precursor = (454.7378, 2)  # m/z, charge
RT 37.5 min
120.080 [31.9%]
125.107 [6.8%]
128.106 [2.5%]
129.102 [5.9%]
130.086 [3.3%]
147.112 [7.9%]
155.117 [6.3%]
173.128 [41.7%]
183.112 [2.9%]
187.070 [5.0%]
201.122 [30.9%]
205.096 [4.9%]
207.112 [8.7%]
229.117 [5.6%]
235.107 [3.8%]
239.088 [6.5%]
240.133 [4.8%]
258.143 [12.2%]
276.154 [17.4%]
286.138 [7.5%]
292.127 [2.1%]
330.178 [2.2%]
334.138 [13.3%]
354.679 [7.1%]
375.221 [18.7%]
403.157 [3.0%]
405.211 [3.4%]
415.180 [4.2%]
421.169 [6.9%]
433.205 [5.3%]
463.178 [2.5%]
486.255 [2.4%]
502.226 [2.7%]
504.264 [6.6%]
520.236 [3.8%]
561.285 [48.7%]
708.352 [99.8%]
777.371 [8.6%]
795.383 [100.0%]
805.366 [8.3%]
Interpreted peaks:
120.080: F immonium
129.102: y1-H2O
130.086: y1-NH3
147.112: y1
173.128: a2
183.112: b2-H2O
187.070: int(GE)
201.122: b2
205.096: int(FG)
207.112: int(SF-CO)
229.117: int(EV)
235.107: int(SF)
258.143: y2-H2O
276.154: y2
286.138: int(GEV)
292.127: int(SFG)
330.178: b3-H2O
334.138: int(FGE)
354.679: y6++
375.221: y3
405.211: b4
415.180: int(GEVE)
421.169: int(SFGE)
433.205: int(FGEV)
486.255: y4-H2O
504.264: y4
561.285: y5
708.352: y6
777.371: y7-H2O
795.383: y7
Best match: LSFGEVEK
Chance of being right: 0.99
Modifications: none; Elemental formula: C41H65N9O14; Precursor error: -4.5 ppm; Intensity explained: 92%; From protein: E3 ubiquitin-protein ligase UBR4 (UBR4, Q5T4S7); Precursor neutral mass: 907.461 Da

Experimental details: The sample was taken from Homo sapiens. Peptides were fragmented with HCD.